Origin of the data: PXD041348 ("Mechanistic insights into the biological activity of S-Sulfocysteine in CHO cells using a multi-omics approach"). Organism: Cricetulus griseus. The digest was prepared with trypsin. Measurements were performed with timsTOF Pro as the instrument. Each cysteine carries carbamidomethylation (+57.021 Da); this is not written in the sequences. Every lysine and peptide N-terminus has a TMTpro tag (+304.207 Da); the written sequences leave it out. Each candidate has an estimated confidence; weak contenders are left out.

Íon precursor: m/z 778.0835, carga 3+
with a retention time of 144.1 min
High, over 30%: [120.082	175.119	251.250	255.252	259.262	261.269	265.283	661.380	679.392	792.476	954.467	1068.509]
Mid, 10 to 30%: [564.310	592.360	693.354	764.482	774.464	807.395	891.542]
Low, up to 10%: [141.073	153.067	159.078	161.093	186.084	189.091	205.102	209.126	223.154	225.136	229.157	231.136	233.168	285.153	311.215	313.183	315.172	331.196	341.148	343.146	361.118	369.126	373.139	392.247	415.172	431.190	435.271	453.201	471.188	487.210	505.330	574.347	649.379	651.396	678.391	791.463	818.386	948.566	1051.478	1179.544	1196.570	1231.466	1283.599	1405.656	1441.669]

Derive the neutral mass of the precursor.
It comes to 2331.229 Da, via (m/z − 1.00728) × 3.

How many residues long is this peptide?
18 residues in total.

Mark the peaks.
y1 at 175.119, y3 at 435.271, y4 at 564.310, y5 at 693.354, y6 at 807.395, y7 at 954.467, y8 at 1068.509, y9 at 1196.570, y10 at 1283.599, y12 at 1441.669, b1 at 392.247, b2 at 505.330, b3 at 592.360, b4 at 679.392, b5 at 792.476, b6 at 891.542, b7 at 948.566, y8-NH3 at 1051.478, y9-NH3 at 1179.544, b3-H2O at 574.347, b4-H2O at 661.380, b5-H2O at 774.464, a4 at 651.396, a5 at 764.482, GT internal at 159.078, TSQN internal at 431.190, imm(F) at 120.082

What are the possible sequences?
SLSSLVGTSQNFNEEFLR
Probability: 90%
Other possibilities: none found

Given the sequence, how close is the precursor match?
Theoretical m/z = 778.0750, thus error = +10.9 ppm.